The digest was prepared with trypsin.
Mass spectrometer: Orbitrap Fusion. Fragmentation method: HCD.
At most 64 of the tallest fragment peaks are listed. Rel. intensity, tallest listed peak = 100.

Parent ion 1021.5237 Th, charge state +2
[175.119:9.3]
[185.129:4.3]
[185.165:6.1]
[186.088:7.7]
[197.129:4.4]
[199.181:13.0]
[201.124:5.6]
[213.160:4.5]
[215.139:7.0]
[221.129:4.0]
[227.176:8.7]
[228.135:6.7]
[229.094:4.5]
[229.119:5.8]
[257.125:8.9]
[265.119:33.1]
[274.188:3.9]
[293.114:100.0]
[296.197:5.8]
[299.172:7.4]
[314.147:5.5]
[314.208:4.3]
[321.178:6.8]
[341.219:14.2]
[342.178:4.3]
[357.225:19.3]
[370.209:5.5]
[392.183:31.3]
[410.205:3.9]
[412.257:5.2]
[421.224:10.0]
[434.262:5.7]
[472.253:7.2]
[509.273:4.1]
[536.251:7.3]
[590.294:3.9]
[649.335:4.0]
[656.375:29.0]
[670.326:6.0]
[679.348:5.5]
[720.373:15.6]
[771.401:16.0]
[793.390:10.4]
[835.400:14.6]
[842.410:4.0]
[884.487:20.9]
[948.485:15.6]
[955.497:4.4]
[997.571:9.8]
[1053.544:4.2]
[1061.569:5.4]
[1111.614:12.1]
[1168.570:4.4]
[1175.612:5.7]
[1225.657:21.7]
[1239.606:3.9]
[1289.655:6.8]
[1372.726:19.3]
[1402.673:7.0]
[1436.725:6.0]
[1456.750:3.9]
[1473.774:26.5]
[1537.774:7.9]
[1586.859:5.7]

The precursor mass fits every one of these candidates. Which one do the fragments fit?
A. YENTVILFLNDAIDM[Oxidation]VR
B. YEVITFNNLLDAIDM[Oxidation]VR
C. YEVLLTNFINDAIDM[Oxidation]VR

(B)
Matched ions (b and y): 8 for A, 15 for B and 10 for C.

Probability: 0.90
Peak assignments: y1 = 175.119 | int(AI) = 185.129 | int(VI-CO) = 185.165 | int(IT-H2O) = 197.129 | int(LL-CO) = 199.181 | int(EV-CO) = 201.124 | int(VI) = 213.160 | int(IT) = 215.139 | int(LL) = 227.176 | int(NL) = 228.135 | int(NN) = 229.094 | int(EV) = 229.119 | a2 = 265.119 | y2 = 274.188 | b2 = 293.114 | int(VIT-H2O) = 296.197 | int(VIT) = 314.208 | int(NLL) = 341.219 | int(NNL) = 342.178 | y3-CH4SO = 357.225 | b3 = 392.183 | y3 = 421.224 | y4-CH4SO = 472.253 | y4 = 536.251 | y5 = 649.335 | y6-CH4SO = 656.375 | y6 = 720.373 | y7-CH4SO = 771.401 | y7 = 835.400 | y8-CH4SO = 884.487 | y8 = 948.485 | y9-CH4SO = 997.571 | y9 = 1061.569 | y10-CH4SO = 1111.614 | y10 = 1175.612 | y11-CH4SO = 1225.657 | y11 = 1289.655 | y12-CH4SO = 1372.726 | y12 = 1436.725 | y13-CH4SO = 1473.774 | y13 = 1537.774 | y14-CH4SO = 1586.859